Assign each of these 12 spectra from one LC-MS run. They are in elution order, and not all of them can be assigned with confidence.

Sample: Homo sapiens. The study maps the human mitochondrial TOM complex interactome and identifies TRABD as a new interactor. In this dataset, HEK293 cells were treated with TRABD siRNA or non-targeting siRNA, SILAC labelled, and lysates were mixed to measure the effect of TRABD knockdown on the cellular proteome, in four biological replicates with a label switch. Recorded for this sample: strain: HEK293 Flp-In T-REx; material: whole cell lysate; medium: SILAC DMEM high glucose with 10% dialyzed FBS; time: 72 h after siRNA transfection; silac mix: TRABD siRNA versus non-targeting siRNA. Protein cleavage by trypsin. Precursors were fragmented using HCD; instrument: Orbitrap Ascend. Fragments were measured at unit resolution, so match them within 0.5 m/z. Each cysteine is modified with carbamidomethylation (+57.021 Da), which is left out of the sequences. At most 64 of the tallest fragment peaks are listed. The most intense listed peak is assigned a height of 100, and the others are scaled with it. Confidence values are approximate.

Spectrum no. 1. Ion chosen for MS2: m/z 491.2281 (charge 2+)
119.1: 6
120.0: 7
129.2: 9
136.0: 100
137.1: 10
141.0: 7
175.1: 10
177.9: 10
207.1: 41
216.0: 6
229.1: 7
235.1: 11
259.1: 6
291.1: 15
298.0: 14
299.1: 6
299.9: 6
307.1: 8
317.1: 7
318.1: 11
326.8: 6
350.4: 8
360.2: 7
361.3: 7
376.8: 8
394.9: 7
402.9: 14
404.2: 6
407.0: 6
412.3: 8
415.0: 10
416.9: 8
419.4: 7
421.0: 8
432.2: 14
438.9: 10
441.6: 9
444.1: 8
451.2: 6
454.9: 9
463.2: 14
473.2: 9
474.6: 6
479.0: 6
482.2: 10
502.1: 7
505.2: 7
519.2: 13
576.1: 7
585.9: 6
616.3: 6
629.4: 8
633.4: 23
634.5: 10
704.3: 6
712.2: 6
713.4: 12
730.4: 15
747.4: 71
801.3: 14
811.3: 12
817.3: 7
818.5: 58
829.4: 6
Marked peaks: [(318.1, "y2"), (432.2, "y3"), (519.2, "y4"), (633.4, "y5"), (747.4, "y6"), (818.5, "y7"), (235.1, "b2"), (463.2, "b4"), (616.3, "y5-NH3"), (801.3, "y7-NH3"), (207.1, "a2"), (482.2, "parent-H2O++"), (634.5, "y5 isotope")]
Peptide call: YANNSNYK(+8.01)
Probability correct: 99%
Alternatives: -
Bonds covered: 6 of 7

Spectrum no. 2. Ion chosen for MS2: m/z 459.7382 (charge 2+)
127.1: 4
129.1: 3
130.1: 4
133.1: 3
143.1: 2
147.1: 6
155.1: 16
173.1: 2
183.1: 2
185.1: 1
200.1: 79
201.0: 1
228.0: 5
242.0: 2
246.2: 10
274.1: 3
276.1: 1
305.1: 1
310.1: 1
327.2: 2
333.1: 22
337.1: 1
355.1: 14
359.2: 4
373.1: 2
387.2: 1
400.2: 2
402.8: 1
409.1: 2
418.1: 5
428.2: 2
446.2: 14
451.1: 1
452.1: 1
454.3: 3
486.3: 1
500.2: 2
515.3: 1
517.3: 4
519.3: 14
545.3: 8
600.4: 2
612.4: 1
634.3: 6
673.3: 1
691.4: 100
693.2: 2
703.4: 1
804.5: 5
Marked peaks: no ion series assigned
Peptide call: unidentified

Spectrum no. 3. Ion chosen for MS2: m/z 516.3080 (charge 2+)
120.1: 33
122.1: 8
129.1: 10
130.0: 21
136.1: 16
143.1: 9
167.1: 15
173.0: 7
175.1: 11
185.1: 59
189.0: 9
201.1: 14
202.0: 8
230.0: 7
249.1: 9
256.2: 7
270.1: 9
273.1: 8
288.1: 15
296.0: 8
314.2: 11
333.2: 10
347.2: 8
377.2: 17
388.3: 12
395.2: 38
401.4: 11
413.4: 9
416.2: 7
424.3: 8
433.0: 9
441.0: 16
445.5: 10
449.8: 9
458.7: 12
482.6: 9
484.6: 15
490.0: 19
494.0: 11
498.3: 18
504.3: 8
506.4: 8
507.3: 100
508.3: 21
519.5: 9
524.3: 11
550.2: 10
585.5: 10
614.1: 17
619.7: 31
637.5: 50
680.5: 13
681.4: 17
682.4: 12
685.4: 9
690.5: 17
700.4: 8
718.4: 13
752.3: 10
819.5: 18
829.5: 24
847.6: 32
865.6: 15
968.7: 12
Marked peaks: [(185.1, "y1"), (314.2, "y2"), (524.3, "y4"), (637.5, "y5"), (752.3, "y6"), (865.6, "y7"), (395.2, "b3"), (718.4, "b6"), (847.6, "b7"), (167.1, "y1-H2O"), (506.4, "y4-H2O"), (377.2, "b3-H2O"), (700.4, "b6-H2O"), (829.5, "b7-H2O"), (690.5, "a6"), (819.5, "a7"), (507.3, "parent-H2O++")]
Peptide call: R(+10.01)LDLPIER(+10.01)
Probability correct: 99%
Alternatives: -
Bonds covered: 6 of 7; Protein: CTP synthase 1 (CTPS1, P17812); Taxon: Homo sapiens

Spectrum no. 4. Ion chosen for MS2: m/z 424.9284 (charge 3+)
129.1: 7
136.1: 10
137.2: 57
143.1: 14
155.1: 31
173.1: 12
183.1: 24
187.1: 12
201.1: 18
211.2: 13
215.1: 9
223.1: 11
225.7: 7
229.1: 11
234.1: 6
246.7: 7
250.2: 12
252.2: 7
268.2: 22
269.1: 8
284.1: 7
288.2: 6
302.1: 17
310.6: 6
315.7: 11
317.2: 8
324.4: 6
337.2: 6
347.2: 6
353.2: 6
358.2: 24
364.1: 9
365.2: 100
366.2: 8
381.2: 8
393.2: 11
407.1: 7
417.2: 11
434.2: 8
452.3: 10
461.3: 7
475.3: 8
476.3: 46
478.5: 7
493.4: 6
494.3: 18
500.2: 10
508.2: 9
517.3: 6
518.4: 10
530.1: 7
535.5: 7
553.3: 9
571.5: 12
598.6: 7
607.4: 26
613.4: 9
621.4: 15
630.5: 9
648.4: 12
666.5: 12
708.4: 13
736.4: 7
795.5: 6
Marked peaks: [(155.1, "y1"), (268.2, "y2"), (494.3, "y4"), (607.4, "y5"), (708.4, "y6"), (795.5, "y7"), (250.2, "b2"), (478.5, "b4"), (666.5, "b6"), (137.2, "y1-H2O"), (476.3, "y4-H2O"), (571.5, "y10-H2O++"), (461.3, "b4-NH3"), (337.2, "a3"), (183.1, "b3++ or y3++"), (365.2, "b3 or y3")]
Peptide call: IK(+8.01)DLSTIEPLK(+8.01)
Probability correct: 50%
Alternatives: LK(+8.01)DISTLEPLK(+8.01), 50%

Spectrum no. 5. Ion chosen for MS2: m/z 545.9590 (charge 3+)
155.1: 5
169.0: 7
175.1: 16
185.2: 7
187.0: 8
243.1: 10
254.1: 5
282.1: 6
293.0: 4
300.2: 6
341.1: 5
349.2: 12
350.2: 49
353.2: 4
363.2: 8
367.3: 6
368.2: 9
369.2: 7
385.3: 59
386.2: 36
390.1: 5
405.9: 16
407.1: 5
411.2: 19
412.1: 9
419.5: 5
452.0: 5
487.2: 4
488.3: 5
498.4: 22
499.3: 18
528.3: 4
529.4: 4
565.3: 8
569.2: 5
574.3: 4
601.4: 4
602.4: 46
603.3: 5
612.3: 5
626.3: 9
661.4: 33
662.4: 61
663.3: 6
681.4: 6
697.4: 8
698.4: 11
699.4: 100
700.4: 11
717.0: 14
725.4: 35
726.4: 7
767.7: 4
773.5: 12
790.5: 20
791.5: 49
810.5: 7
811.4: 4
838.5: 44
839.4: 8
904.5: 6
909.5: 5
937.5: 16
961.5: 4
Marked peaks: [(185.2, "y1"), (488.3, "y4"), (602.4, "y6"), (699.4, "y7"), (350.2, "y7++"), (569.2, "b5"), (626.3, "b6"), (725.4, "b7"), (363.2, "b7++"), (838.5, "b8"), (937.5, "b9"), (528.3, "y5-NH3"), (681.4, "y7-H2O"), (697.4, "a7"), (603.3, "y6 isotope"), (700.4, "y7 isotope"), (839.4, "b8 isotope")]
Peptide call: LCSAHGVLVPGGFGVR(+10.01)
Probability correct: 99%
Alternatives: -
Bonds covered: 8 of 15; Protein: CTP synthase 1 (CTPS1, P17812); Taxon: Homo sapiens

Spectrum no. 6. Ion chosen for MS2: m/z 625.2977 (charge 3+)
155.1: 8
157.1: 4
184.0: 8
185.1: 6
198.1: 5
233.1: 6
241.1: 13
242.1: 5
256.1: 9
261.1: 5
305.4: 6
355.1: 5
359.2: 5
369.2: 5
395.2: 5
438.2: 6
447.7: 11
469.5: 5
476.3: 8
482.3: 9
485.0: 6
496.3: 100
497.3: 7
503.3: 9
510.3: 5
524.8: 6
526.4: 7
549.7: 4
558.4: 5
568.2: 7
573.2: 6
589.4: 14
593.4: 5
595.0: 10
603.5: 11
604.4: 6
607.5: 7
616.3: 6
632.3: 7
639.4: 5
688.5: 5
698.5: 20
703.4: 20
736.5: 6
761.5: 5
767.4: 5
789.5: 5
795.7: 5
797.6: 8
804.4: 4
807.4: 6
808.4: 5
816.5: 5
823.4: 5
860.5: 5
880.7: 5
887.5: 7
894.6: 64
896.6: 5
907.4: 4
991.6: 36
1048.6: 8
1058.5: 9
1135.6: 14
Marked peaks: [(155.1, "y1"), (369.2, "y3"), (823.4, "y7"), (589.4, "b5"), (688.5, "b6"), (789.5, "b7"), (526.4, "b9++"), (860.5, "b15++"), (438.2, "y4-H2O"), (496.3, "y13-H2O+++ or y13-NH3+++")]
Peptide call: R(+10.01)GFAFVTFDDHDSVDK(+8.01)
Probability correct: 45%
Alternatives: something unlisted, 55%

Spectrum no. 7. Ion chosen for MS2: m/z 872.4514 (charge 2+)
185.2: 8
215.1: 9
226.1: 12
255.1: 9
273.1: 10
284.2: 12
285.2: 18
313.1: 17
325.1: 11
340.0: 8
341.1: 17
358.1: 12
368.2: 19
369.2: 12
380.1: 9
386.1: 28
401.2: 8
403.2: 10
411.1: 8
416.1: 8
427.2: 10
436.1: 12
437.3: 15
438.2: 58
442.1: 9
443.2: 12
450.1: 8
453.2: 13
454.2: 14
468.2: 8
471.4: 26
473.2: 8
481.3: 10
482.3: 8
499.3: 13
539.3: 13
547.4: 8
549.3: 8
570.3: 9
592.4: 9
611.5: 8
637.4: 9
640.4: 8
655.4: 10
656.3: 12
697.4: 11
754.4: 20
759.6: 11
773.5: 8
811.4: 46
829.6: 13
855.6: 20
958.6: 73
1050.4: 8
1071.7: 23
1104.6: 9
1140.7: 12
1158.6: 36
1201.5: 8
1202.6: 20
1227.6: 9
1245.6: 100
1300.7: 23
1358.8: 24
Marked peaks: [(226.1, "y2"), (341.1, "y3"), (438.2, "y4"), (539.3, "y5"), (640.4, "y6"), (697.4, "y7"), (754.4, "y8"), (811.4, "y9"), (958.6, "y10"), (1071.7, "y11"), (1158.6, "y12"), (1245.6, "y13"), (1358.8, "y14"), (285.2, "b3"), (386.1, "b4"), (499.3, "b5"), (1104.6, "b12"), (1227.6, "y13-H2O"), (368.2, "b4-H2O"), (481.3, "b5-H2O"), (655.4, "b7-H2O"), (656.3, "b7-NH3")]
Peptide call: LGNTISSLFGGGTTPDAK(+8.01)
Probability correct: 99%
Alternatives: -
Bonds covered: 14 of 17; Protein: Hypoxia up-regulated protein 1 (HYOU1, Q9Y4L1); Taxon: Homo sapiens

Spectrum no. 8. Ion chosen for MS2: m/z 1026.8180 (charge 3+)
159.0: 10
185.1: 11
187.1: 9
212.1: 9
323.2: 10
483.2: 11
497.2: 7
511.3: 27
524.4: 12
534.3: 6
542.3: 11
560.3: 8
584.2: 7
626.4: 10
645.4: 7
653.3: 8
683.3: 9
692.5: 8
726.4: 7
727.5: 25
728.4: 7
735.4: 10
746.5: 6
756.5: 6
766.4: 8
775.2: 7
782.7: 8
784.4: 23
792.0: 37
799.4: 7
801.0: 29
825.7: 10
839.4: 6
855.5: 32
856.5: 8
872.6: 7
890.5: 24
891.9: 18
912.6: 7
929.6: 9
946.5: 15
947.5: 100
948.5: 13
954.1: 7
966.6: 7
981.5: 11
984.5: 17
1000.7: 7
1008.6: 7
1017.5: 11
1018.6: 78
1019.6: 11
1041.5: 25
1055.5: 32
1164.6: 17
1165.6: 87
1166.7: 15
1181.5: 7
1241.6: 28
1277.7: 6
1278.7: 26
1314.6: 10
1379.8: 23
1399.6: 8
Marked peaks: [(185.1, "y1"), (511.3, "y4"), (626.4, "y5"), (727.5, "y6"), (890.5, "y7"), (947.5, "y8"), (1018.6, "y9"), (1165.6, "y10"), (1278.7, "y11"), (1379.8, "y12"), (683.3, "b6"), (784.4, "b7"), (984.5, "b9"), (1055.5, "b10"), (1241.6, "b11"), (1399.6, "b13"), (872.6, "y7-H2O"), (766.4, "b7-H2O"), (966.6, "b9-H2O"), (891.9, "b17-H2O++"), (159.0, "immonium W"), (728.4, "y6 isotope"), (948.5, "y8 isotope"), (1019.6, "y9 isotope"), (1166.7, "y10 isotope")]
Peptide call: AEPPQCTSLAWSADGQTLFAGYTDNLVR(+10.01)
Probability correct: 99%
Alternatives: -
Bonds covered: 16 of 27; Protein: Small ribosomal subunit protein RACK1 (RACK1, P63244); Taxon: Homo sapiens

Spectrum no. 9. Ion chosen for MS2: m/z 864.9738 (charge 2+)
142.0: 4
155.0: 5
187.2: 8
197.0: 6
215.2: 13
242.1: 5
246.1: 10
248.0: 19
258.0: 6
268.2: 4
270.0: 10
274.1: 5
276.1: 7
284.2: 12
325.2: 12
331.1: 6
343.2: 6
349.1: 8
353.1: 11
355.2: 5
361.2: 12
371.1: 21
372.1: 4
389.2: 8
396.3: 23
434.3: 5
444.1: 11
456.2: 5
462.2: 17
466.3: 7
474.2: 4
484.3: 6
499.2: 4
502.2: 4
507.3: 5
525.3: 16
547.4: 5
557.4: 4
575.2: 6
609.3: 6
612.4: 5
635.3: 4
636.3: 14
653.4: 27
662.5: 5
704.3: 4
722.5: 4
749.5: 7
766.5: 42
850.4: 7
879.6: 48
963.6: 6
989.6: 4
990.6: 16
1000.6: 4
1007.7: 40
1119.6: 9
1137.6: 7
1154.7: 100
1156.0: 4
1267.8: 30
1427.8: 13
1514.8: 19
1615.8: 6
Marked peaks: [(155.0, "y1"), (268.2, "y2"), (325.2, "y3"), (396.3, "y4"), (525.3, "y5"), (653.4, "y6"), (766.5, "y7"), (879.6, "y8"), (1007.7, "y9"), (1154.7, "y10"), (1267.8, "y11"), (1427.8, "y12"), (1514.8, "y13"), (1615.8, "y14"), (215.2, "b2"), (462.2, "b4"), (575.2, "b5"), (722.5, "b6"), (850.4, "b7"), (963.6, "b8"), (507.3, "y5-H2O"), (635.3, "y6-H2O"), (636.3, "y6-NH3"), (749.5, "y7-NH3"), (989.6, "y9-H2O"), (990.6, "y9-NH3"), (1137.6, "y10-NH3"), (197.0, "b2-H2O"), (284.2, "b3-H2O"), (444.1, "b4-H2O"), (557.4, "b5-H2O"), (704.3, "b6-H2O"), (187.2, "a2"), (274.1, "a3"), (434.3, "a4"), (547.4, "a5")]
Peptide call: ITSCIFQLLQEAGIK(+8.01)
Probability correct: 99%
Alternatives: -
Bonds covered: 14 of 14; Protein: Bifunctional phosphoribosylaminoimidazole carboxylase/phosphoribosylaminoimidazole succinocarboxamide synthetase (PAICS, P22234); Taxon: Homo sapiens

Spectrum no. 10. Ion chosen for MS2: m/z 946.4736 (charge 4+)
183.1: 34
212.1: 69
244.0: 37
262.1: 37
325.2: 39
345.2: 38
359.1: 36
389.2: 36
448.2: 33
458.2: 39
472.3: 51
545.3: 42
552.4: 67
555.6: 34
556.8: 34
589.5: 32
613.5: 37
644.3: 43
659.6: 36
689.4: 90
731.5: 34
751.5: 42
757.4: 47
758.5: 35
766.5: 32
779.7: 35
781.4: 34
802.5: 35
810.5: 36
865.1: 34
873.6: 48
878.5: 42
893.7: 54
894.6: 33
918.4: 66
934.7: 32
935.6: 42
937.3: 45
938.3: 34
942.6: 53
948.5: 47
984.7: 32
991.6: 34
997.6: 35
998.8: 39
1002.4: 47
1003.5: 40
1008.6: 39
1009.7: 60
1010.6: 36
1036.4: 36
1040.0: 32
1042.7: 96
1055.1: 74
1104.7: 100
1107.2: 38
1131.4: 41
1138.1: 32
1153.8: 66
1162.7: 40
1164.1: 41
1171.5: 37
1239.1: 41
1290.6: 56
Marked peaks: no ion series assigned
Peptide call: none found

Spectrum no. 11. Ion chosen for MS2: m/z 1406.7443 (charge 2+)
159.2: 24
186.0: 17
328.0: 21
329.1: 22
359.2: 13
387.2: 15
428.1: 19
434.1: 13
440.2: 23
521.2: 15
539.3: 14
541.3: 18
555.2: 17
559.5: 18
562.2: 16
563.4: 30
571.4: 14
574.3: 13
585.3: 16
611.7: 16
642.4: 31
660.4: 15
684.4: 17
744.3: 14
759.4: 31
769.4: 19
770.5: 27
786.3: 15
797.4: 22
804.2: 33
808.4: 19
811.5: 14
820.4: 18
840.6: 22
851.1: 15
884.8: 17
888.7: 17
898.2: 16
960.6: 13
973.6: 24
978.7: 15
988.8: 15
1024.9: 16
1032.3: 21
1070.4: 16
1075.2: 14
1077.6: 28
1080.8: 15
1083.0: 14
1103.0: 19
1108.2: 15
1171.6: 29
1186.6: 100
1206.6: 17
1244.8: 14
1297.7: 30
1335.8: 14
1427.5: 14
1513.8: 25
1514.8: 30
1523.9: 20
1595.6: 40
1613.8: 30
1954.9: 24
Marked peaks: [(1186.6, "y10"), (1613.8, "y14"), (1954.9, "y17"), (660.4, "b7"), (973.6, "b10"), (571.4, "b6-H2O"), (642.4, "b7-H2O"), (840.6, "b9-H2O"), (759.4, "y6 or b8")]
Peptide call: TISSSLAVVDLIDAIQPGCINYDLVK(+8.01)
Probability correct: 80%
Alternatives: something unlisted, 20%

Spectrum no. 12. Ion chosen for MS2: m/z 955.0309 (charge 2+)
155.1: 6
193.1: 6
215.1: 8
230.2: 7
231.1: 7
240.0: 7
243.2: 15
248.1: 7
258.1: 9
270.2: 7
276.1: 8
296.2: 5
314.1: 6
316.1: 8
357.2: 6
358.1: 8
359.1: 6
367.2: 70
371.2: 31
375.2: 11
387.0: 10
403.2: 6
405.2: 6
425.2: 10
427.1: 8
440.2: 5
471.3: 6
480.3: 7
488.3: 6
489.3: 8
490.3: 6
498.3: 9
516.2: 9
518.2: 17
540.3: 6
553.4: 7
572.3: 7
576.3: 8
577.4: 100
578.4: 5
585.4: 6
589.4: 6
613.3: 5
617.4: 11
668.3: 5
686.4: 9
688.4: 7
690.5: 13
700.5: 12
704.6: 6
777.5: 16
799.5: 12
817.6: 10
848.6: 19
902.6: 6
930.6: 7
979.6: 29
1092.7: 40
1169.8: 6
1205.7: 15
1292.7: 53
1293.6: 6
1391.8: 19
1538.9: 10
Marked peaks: [(155.1, "y1"), (270.2, "y2"), (367.2, "y3"), (480.3, "y4"), (577.4, "y5"), (690.5, "y6"), (777.5, "y7"), (848.6, "y8"), (425.2, "y8++"), (979.6, "y9"), (1092.7, "y10"), (1205.7, "y11"), (1292.7, "y12"), (1391.8, "y13"), (1538.9, "y14"), (243.2, "b2"), (371.2, "b3"), (518.2, "b4"), (617.4, "b5"), (704.6, "b6"), (817.6, "b7"), (930.6, "b8"), (686.4, "b6-H2O"), (799.5, "b7-H2O"), (215.1, "a2"), (589.4, "a5"), (902.6, "a8"), (578.4, "y5 isotope"), (1293.6, "y12 isotope")]
Peptide call: LEQFVSILMASIPLPDK(+8.01)
Probability correct: 99%
Alternatives: -
Bonds covered: 15 of 16; Protein: Purine nucleoside phosphorylase (PNP, P00491); Taxon: Homo sapiens